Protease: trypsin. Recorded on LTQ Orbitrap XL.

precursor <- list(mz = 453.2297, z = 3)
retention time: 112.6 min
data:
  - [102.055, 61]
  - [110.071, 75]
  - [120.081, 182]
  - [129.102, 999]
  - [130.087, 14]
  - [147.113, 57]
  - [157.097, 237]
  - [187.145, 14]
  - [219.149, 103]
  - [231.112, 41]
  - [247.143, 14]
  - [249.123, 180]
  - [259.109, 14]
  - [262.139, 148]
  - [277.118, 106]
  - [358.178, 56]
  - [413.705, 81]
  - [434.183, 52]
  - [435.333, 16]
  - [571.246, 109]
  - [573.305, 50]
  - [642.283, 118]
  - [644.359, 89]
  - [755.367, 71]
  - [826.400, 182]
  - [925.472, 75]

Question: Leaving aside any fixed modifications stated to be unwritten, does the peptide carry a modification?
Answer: No, none to report.

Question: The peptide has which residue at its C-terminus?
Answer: The residue is lysine (K).

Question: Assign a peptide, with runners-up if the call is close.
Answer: GVEFVALAHGDDK
Confidence: very strong

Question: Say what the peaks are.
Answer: 102.055 [imm(E)], 110.071 [imm(H)], 120.081 [imm(F)], 129.102 [a2], 130.087 [y1-NH3], 147.113 [y1], 157.097 [b2], 219.149 [internal-FV-CO], 247.143 [internal-FV], 262.139 [y2], 277.118 [y5-H2O 2+], 413.705 [y8 2+], 434.183 [y4], 571.246 [y5], 642.283 [y6], 755.367 [y7], 826.400 [y8], 925.472 [y9]

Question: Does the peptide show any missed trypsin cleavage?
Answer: None were missed.

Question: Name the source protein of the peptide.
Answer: Large ribosomal subunit protein bL25 (rplY, Q88PX7), residues 166 to 178.